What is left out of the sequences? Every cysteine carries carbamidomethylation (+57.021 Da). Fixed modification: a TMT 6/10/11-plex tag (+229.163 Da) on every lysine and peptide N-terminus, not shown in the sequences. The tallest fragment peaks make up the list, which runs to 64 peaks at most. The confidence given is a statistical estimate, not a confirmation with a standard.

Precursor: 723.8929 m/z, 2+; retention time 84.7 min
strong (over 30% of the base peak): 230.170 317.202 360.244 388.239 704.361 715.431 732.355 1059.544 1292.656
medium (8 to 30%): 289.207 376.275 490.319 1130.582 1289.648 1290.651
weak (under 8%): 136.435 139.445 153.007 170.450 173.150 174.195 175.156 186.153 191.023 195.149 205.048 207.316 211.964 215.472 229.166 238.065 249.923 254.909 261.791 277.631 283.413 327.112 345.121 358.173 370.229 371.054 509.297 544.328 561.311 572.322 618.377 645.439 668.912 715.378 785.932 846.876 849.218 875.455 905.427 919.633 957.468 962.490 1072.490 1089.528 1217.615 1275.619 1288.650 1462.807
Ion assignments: tag ion at 230.170, a1 at 289.207, b1 at 317.202, int. PSC-H2O at 327.112, int. PSC at 345.121, a2 at 360.244, b2-H2O at 370.229, y1 at 376.275, b2 at 388.239, y2 at 490.319, a4 at 544.328, b4 at 572.322, y3 at 618.377, a5 at 704.361, precursor-NH3++ at 715.378, y4 at 715.431, b5 at 732.355, y5 at 875.455, b7 at 957.468, y6 at 962.490, y7 at 1059.544, y8 at 1130.582
Best match: SAPSCPQNK - secure, 99%
Mods: only the fixed ones | Monoisotopic mass: 1445.7702 Da | Share of listed intensity explained: 72% | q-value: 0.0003 | Source protein: Eosinophil peroxidase (EPX, P11678) | Organism: Homo sapiens | Measured neutral mass: 1445.771 Da | Residues whose order the peaks leave open: none

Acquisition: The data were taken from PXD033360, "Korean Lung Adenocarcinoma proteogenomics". Source organism: Homo sapiens. Sample conditions: material: lung tissue; clinical group: never-smoker lung adenocarcinoma without EGFR or ALK alteration; extract: tryptic peptides, high-pH reversed-phase fraction, global proteome; fraction: 15. Enzymatic digestion was performed using trypsin. Which instrument and fragmentation? Q Exactive and HCD.